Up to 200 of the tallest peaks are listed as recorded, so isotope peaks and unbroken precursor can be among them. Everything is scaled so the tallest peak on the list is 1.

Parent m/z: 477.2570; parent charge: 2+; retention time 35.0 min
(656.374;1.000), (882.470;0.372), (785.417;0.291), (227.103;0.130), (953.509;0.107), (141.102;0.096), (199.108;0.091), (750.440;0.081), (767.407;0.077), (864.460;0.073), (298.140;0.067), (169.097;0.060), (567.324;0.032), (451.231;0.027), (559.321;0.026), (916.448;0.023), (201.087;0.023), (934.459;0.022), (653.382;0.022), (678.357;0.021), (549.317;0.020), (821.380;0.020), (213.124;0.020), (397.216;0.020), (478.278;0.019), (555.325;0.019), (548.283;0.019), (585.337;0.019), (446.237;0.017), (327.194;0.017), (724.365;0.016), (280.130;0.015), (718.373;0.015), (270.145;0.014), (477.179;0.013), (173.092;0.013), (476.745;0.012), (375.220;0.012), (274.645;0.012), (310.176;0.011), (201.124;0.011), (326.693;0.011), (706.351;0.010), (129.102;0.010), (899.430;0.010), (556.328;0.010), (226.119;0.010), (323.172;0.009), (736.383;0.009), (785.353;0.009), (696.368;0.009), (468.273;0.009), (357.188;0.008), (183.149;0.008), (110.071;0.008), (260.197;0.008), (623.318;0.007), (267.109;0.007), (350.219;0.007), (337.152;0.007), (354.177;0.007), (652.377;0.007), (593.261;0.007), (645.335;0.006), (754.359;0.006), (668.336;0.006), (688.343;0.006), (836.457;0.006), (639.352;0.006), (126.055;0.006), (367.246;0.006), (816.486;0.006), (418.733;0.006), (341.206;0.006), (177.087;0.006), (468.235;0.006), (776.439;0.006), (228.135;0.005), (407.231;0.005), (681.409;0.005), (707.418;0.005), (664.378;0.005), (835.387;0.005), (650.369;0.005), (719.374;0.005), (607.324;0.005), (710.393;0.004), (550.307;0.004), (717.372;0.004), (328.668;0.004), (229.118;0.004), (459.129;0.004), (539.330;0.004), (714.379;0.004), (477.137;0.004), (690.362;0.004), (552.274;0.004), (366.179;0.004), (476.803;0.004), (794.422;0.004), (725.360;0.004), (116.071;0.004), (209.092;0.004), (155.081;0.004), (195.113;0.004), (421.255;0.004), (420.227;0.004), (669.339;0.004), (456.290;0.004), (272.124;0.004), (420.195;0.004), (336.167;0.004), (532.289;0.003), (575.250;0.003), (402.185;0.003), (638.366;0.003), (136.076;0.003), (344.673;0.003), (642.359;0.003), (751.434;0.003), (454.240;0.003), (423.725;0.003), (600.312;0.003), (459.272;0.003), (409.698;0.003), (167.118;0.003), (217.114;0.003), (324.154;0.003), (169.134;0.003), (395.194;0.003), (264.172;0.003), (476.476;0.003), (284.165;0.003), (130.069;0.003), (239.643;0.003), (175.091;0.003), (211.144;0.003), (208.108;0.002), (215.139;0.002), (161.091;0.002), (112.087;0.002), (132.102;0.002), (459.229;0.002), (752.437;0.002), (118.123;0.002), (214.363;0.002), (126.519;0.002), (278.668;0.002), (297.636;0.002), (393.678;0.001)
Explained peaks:
- 112.087: Imm-R-NH3
- 141.102: a2
- 169.097: b2
- 183.149: internal PL-CO
- 199.108: internal PE-CO
- 201.087: y2-H2O
- 209.092: internal PE-H2O
- 211.144: internal PL
- 227.103: internal PE
- 270.145: a3
- 272.124: y3-H2O
- 280.130: b3-H2O
- 298.140: b3
- 324.154: internal PEP
- 357.188: internal RAE
- 367.246: internal PLR
- 395.194: b4
- 423.725: b8-H2O(2+)
- 446.237: y4
- 559.321: y5
- 567.324: internal PLRAE
- 638.366: y6-H2O
- 639.352: y6-NH3
- 656.374: y6
- 664.378: b6
- 767.407: y7-H2O
- 785.417: y7
- 864.460: b8
- 882.470: y8
- 953.509: parent
Suggested sequence: APEPLRAEA (confidence 99%)
Mods: none | Elemental formula: C41H68N12O14 | Calculated monoisotopic mass: 952.4978 Da | Mass error: +1.7 ppm | Explained intensity: 73% | Backbone bonds with an ion: 7 of 8 | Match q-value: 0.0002 | Source protein: Nestin (NES, P48681) | Organism: Homo sapiens | Observed mass: 952.499 Da | Stretches of unproven order: A7-E8

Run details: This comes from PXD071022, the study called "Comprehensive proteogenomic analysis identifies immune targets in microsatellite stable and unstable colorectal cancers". The biological material was derived from Homo sapiens. Sample conditions: material: primary tumor tissue (large intestine); clinical group: mucinous adenocarcinoma; extract: HLA class I peptides (W6/32 immunoprecipitation). Data were acquired on peptides that had not been treated with a protease. Source instrument: Orbitrap Ascend.